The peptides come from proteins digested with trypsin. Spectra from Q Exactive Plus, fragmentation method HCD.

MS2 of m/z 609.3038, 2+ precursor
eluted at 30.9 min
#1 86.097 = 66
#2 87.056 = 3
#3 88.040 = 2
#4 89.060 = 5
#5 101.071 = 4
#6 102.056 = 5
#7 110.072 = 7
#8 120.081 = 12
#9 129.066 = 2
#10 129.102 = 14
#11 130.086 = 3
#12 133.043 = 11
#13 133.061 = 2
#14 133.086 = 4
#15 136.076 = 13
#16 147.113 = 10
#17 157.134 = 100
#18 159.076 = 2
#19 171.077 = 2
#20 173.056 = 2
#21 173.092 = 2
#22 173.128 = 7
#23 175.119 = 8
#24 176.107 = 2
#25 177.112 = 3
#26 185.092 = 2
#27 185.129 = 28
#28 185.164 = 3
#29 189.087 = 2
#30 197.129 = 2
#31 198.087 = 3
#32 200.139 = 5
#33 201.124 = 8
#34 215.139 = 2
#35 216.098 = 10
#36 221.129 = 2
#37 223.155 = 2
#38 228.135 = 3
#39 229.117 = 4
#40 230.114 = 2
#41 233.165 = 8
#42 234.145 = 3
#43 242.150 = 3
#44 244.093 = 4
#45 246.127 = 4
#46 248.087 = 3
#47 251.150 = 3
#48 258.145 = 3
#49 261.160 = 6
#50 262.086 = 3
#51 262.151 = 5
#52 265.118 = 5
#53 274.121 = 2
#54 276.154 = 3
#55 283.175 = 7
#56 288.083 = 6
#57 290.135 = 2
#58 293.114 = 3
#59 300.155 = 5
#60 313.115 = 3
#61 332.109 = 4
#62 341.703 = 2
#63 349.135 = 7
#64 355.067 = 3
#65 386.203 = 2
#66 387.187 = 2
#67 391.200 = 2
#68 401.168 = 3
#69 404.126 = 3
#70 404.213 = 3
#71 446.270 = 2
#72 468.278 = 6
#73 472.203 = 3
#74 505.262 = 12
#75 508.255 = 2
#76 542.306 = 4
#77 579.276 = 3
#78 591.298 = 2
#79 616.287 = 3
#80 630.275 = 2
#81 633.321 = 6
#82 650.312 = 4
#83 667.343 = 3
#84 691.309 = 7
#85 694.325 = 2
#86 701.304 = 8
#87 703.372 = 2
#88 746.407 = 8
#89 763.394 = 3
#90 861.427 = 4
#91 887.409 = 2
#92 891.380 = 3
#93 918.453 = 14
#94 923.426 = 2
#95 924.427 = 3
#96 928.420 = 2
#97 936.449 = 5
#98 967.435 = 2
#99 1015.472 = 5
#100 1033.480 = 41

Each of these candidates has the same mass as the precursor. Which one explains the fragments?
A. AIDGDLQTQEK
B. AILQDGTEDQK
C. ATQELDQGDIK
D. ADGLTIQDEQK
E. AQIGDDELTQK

A, sequence AIDGDLQTQEK.

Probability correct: 0.99
Marked peaks: y1 (147.113); y2 (276.154); y3 (404.213); y4 (505.262); y5 (633.321); y6 (746.407); y7 (861.427); y8 (918.453); y9 (1033.480); b2 (185.129); b3 (300.155); b5 (472.203); y1-18 (129.102); y1-17 (130.086); y2-18 (258.145); y3-18 (386.203); y3-17 (387.187); y9-18 (1015.472); a2 (157.134); internal DG (173.056); internal ID-28 (201.124); internal ID (229.117); internal QT (230.114); internal LQ (242.150); internal DGD (288.083); internal IDGD (401.168); imm L/I (86.097); imm D (88.040); imm Q (101.071); imm E (102.056)